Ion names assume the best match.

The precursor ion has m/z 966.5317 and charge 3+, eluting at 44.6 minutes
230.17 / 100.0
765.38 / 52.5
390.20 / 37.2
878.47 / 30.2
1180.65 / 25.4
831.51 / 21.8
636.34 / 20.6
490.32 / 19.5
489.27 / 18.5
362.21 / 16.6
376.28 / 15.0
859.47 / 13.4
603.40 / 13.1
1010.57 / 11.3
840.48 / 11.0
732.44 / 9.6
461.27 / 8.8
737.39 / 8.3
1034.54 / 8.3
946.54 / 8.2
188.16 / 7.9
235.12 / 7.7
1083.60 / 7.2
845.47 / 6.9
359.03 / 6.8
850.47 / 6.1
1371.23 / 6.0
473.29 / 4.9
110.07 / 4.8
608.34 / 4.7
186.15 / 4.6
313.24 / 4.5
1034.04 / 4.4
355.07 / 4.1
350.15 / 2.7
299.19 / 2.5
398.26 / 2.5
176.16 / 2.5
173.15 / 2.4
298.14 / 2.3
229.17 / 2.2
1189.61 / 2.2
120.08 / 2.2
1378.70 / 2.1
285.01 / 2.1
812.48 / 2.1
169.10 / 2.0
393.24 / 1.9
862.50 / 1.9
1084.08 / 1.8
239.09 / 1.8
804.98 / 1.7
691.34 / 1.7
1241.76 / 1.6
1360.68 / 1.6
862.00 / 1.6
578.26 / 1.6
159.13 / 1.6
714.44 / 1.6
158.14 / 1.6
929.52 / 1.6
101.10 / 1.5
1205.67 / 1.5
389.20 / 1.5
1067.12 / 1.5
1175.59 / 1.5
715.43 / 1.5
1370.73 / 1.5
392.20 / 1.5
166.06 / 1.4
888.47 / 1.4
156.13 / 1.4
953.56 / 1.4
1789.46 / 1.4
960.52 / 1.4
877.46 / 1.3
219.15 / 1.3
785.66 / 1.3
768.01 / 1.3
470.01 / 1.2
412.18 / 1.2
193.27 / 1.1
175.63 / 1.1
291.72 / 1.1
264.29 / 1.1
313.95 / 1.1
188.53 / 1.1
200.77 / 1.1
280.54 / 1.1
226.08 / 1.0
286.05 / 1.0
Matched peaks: 376.28 = y1 +K[TMT6plex]; 490.32 = y2 +N; 603.40 = y3 +I; 732.44 = y4 +E; 831.51 = y5 +V; 946.54 = y6 +D; 1083.60 = y7 +H; 1180.65 = y8 +P; 804.98 = y10^2+ +AK[TMT6plex]; 862.00 = y11^2+ +N; 1010.57 = y14^2+ +PAE; 1067.12 = y15^2+ +L; 390.20 = b1 +[TMT6plex]-C[Carbamidomethyl]; 489.27 = b2 +V; 636.34 = b3 +F; 765.38 = b4 +E; 878.47 = b5 +L; 1175.59 = b8 +PAE; 1360.68 = b10 +NA; 859.47 = b11^2+ +K[TMT6plex]; 1034.04 = b14^2+ +PHD; 473.29 = y2-17; 714.44 = y4-18; 929.52 = y6-17; 850.47 = b11-18^2+; 362.21 = a1; 461.27 = a2; 608.34 = a3; 737.39 = a4; 960.52 = precursor-18^3+; 169.10 = internal-PA; 235.12 = internal-PH; 298.14 = internal-PAE; 350.15 = internal-PHD; 412.18 = internal-PAEN; 578.26 = internal-PHDVE; 691.34 = internal-PHDVEI; 840.48 = internal-PAENAK[TMT6plex]; 110.07 = immonium H; 120.08 = immonium F; 230.17 = whole tag; 862.50 = y11^2+ M+1; 1034.54 = b14^2+ M+1
Interpretation: [TMT6plex]-C[Carbamidomethyl]VFELPAENAK[TMT6plex]PHDVEINK[TMT6plex], almost certain
Modified residues: a TMT 6/10/11-plex tag on the N-terminus, carbamidomethylation on C1, a TMT 6/10/11-plex tag on K11 and a TMT 6/10/11-plex tag on K19
Elemental formula: C121[13C]12H212N29[15N]3O37S
Precursor error: +0.2 ppm
Share of listed intensity explained: 83%
Bonds covered: 16 of 18
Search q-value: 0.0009
Protein: Vesicle-associated membrane protein-associated protein B (Vapb, Q9QY76)
Residues: 121-139
Taxon: Mus musculus
Observed mass: 2896.573 Da

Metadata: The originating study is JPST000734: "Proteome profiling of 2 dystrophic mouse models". Sample from Mus musculus. Conditions of this sample: strain: C57BL/6 background; material: tibialis anterior muscle; health: mixed: healthy and Duchenne muscular dystrophy models; multiplexed genotypes: wild type, mdx, mdx52 (3 mice each); fraction: IEF fraction 72. Protease used: trypsin. MS/MS on Q Exactive, fragmentation by HCD.